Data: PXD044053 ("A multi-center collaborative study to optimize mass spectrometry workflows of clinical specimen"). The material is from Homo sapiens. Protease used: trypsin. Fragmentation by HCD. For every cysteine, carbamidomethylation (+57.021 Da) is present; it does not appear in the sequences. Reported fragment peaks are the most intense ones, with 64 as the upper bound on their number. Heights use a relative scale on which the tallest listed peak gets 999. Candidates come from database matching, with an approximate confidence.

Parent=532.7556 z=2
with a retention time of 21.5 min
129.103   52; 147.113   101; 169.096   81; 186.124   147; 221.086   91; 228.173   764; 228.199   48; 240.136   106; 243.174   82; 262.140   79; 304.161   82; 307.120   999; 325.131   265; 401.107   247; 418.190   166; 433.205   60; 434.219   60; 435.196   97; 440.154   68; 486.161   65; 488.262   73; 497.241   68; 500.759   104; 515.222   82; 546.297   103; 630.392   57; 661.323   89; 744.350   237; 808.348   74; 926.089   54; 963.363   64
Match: KGAM[+15.9949]DELER
Confidence: 90%
Modified residues: oxidation on M4; Mass error: -0.2 ppm; Share of listed intensity explained: 22%; Cleavages seen: 5 of 8; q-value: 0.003; From protein: Mothers against decapentaplegic homolog 9 (SMAD9, O15198); Taxon: Homo sapiens; Order not fixed by the main ion series: K1-G2, E6-L7, E8-R9
Annotated peaks:
169.096 → b(2)-NH3
186.124 → b(2)
240.136 → b(3)-NH3
304.161 → y(2)
500.759 → prec-CH4SO++
546.297 → y(4)
661.323 → y(5)
744.350 → y(6)-CH4SO
808.348 → y(6)